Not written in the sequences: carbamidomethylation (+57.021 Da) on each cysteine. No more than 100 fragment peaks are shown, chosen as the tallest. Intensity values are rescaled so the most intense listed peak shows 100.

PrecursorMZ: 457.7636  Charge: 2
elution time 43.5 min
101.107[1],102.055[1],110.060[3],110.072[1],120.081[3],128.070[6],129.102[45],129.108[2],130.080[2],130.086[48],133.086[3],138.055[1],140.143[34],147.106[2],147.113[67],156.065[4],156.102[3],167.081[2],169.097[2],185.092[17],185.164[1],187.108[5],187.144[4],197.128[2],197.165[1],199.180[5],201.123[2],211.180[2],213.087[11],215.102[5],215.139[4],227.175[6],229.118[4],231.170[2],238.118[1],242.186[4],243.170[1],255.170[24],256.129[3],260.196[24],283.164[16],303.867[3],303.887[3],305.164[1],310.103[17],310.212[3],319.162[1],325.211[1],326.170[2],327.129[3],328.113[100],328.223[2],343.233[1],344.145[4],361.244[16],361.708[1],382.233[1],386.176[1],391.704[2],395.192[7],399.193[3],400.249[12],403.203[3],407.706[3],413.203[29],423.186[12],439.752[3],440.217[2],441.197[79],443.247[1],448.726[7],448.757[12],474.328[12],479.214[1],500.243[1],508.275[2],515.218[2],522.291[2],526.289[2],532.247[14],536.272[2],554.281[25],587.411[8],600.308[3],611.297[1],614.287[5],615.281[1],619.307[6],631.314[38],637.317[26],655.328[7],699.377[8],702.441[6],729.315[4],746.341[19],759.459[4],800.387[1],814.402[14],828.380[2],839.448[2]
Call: DPLDITLK [0.70]
Precursor neutral mass: 913.513 Da
Assigned peaks: 147.113 -> y(1), 260.196 -> y(2), 361.244 -> y(3), 474.328 -> y(4), 702.441 -> y(6), 400.249 -> y(7) 2+, 213.087 -> b(2), 326.170 -> b(3), 441.197 -> b(4), 554.281 -> b(5), 655.328 -> b(6), 129.102 -> y(1)-H2O, 130.086 -> y(1)-NH3, 242.186 -> y(2)-H2O, 243.170 -> y(2)-NH3, 343.233 -> y(3)-H2O, 423.186 -> b(4)-H2O, 536.272 -> b(5)-H2O, 637.317 -> b(6)-H2O, 185.092 -> a(2), 413.203 -> a(4), 526.289 -> a(5), 448.757 -> precursor-H2O 2+, 187.144 -> internal-IT-CO, 197.128 -> internal-IT-H2O, 201.123 -> internal-LD-CO, 215.139 -> internal-IT, 229.118 -> internal-LD, 310.212 -> internal-ITL-H2O, 328.223 -> internal-ITL, 443.247 -> internal-LDIT, 101.107 -> imm(K)

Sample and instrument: The sample was sourced from Homo sapiens. Conditions of this sample: material: right atrium biopsy; clinical group: mitral valve regurgitation; fraction: 9. The proteins were cleaved with trypsin. Note that the data were acquired on Q Exactive with HCD fragmentation.